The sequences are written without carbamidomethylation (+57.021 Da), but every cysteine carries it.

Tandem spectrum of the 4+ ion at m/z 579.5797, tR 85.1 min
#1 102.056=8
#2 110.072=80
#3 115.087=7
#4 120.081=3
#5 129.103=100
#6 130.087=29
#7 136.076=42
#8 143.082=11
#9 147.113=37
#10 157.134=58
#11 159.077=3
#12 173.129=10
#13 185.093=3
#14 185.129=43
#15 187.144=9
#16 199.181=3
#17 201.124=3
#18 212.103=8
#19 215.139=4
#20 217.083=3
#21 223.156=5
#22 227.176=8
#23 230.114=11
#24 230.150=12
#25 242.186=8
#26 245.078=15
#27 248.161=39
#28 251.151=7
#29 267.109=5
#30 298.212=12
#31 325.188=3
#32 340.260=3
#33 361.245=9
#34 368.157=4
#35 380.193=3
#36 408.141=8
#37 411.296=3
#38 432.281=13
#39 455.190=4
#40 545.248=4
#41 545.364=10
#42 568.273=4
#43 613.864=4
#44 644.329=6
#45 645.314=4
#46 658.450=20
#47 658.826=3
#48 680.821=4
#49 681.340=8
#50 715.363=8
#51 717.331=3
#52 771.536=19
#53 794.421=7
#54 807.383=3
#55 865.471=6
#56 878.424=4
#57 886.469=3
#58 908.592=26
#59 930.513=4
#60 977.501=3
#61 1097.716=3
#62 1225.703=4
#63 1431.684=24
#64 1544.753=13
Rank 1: IAASLKDEYVSTEHILLALTK (99%)
Modifications: none; Calculated mass: 2314.2784 Da; Precursor mass error: +4.9 ppm; Backbone bonds with an ion: 11 of 20; Order not fixed by the main ion series: I1-A2, A3-L5, K6-V10, S11-E13
Labelled peaks:
129.103,y1-H2O
110.072,imm(H)
157.134,a2
185.129,b2
136.076,imm(Y)
248.161,y2
147.113,y1
130.087,y1-NH3
908.592,y8
658.450,y6
771.536,y7
245.078,internal DE
1544.753,b14
432.281,y4
298.212,internal LLA
230.150,y2-H2O
230.114,internal AAS
143.082,internal AA
173.129,internal SL-CO
545.364,y5
187.144,internal LT-CO
361.245,y3
408.141,internal DEY
212.103,internal AAS-H2O
102.056,imm(E)
242.186,internal LK
227.176,internal IL
251.151,internal HI
115.087,internal AA-CO
267.109,internal EH
223.156,internal HI-CO
1225.703,y11
455.190,internal STEH
930.513,y16 2+
215.139,internal LT
368.157,internal TEH
159.077,internal AS
201.124,internal SL
199.181,internal IL-CO
411.296,internal ILLA
380.193,internal EHI
325.188,b4-H2O
340.260,internal ILL
217.083,internal DE-CO

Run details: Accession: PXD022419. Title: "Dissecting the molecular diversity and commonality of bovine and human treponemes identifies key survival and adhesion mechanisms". Experimental condition: material: cell pellet. The digest was prepared with trypsin. For these measurements the instrument was Q Exactive.